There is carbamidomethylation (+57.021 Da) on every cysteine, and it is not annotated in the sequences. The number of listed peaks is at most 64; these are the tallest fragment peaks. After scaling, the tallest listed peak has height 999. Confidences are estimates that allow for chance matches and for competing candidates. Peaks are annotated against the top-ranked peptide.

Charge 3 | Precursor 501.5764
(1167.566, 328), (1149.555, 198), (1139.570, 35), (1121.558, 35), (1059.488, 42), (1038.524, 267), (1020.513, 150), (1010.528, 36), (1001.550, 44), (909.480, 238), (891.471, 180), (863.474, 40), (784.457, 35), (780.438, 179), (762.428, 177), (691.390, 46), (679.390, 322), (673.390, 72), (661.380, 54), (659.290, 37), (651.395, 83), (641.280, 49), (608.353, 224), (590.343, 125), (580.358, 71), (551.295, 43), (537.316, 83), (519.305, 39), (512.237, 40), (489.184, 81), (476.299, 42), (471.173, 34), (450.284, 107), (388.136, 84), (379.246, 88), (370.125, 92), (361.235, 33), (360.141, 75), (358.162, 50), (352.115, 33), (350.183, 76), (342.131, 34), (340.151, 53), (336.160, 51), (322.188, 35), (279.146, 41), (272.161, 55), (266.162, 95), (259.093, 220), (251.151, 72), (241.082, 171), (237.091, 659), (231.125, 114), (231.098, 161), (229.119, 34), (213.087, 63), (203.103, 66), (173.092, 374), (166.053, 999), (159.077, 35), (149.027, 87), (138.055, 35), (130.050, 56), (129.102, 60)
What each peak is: y1 (166.053), y2 (237.091), y3 (336.160), b2 (266.162), b3 (379.246), b4 (450.284), b5 (537.316), b6 (608.353), b7 (679.390), b8 (780.438), b9 (909.480), b10 (1038.524), b11 (1167.566), y2-CH4SO (173.092), y3-CH4SO (272.161), y6-CH4SO (659.290), b3-H2O (361.235), b5-H2O (519.305), b6-H2O (590.343), b7-H2O (661.380), b8-H2O (762.428), b9-H2O (891.471), b10-H2O (1020.513), b11-H2O (1149.555), a6 (580.358), a7 (651.395), a10 (1010.528), a11 (1139.570), internal AS (159.077), internal TE-CO (203.103), internal TE-H2O (213.087), internal EV (229.119), internal TE (231.098), internal EE-H2O (241.082), internal HL (251.151), internal EE (259.093), internal HLA (322.188), internal EEV-H2O (340.151), internal TEE-H2O (342.131), internal EEV (358.162), internal TEE (360.141), internal EEE-H2O (370.125), internal EEE (388.136), internal TEEE (489.184)
Peptide call: KHLASAATEEEVAM[+15.9949]
How sure: 0.99
Calculated monoisotopic mass: 1501.7083 Da
Intensity explained: 87%
Cleavages seen: 12 of 13
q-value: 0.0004
Measured neutral mass: 1501.707 Da
Peptide ends: one end was not made by the enzyme

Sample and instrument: The sample derives from Caenorhabditis elegans. Experimental condition: strain: syp-4::ha(ie29); gfp::cosa-1(meIs8); genotype: HA-tagged SYP-4, GFP-tagged COSA-1; material: meiotic nuclei from germline; time: young adult (48 hours after L1); medium: peptone-enriched nematode growth medium with E. coli OP50; treatment: bait: anti-HA antibody (SYP-4::HA); extract: anti-HA immunoprecipitation, in-gel digestion. Enzymatic digestion was performed using chymotrypsin.